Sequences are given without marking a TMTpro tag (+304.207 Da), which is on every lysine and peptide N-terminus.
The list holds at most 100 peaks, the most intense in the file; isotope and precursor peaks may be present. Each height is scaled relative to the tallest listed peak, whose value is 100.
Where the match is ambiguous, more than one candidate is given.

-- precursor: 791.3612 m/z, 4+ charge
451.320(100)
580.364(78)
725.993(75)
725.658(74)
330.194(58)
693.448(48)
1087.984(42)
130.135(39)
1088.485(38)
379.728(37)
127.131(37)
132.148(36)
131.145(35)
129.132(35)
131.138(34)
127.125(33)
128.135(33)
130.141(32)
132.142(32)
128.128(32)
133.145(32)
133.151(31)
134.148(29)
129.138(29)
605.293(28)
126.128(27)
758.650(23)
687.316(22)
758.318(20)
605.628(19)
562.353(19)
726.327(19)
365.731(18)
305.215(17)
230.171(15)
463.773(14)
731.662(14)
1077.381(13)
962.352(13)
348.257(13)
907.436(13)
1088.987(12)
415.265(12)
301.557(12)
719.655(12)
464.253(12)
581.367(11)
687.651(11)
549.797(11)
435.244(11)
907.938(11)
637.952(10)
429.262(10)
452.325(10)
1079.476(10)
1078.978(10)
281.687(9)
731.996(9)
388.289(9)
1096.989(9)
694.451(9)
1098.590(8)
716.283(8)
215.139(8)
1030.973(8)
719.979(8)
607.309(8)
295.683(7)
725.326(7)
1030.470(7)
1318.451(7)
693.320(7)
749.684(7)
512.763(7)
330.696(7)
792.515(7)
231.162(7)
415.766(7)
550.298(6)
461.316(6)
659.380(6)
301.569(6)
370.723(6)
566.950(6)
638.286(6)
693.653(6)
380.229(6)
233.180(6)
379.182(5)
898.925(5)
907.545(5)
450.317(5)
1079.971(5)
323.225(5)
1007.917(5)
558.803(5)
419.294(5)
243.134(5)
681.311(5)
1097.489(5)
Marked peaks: 451.320 y1, 580.364 y2, 330.194 b3-98^2, 693.448 y3, 130.135 reporter, 379.728 b4-98^2, 127.131 reporter, 132.148 reporter, 131.145 reporter, 129.132 reporter, 131.138 reporter, 127.125 reporter, 128.135 reporter, 130.141 reporter, 132.142 reporter, 128.128 reporter, 133.145 reporter, 133.151 reporter, 134.148 reporter, 129.138 reporter, 126.128 reporter, 562.353 y2-18, 305.215 cleaved tag, 581.367 y2 M+1, 429.262 b5-98^2, 452.325 y1 M+1, 694.451 y3 M+1, 295.683 b2^2, 512.763 b6-98^2, 330.696 b3-98^2 M+1, 231.162 b1^2, 461.316 b1, 659.380 b3-98, 380.229 b4-98^2 M+1, 379.182 b3^2, 907.545 y5
Rank 1: RES(ph)VVS(ph)GDDRAEEDMDDVLEK
Posterior probability: 0.99
PTMs: phosphorylation on S3 and phosphorylation on S6
Formula: C111[13C]14H208N30[15N]4O54P2S
Monoisotopic mass: 3161.4122 Da
Precursor mass error: +1.1 ppm
Share of listed intensity explained: 54%
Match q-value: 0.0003
Species: Mus musculus
Precursor neutral mass: 3161.416 Da
Order taken from the database: V4-D16, D17-V18

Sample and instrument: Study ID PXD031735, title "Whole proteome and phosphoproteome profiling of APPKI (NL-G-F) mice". Source species: Mus musculus. Experimental condition: material: brain. The protease here was trypsin. Fragmentation was carried out by HCD, with Q Exactive HF as the instrument.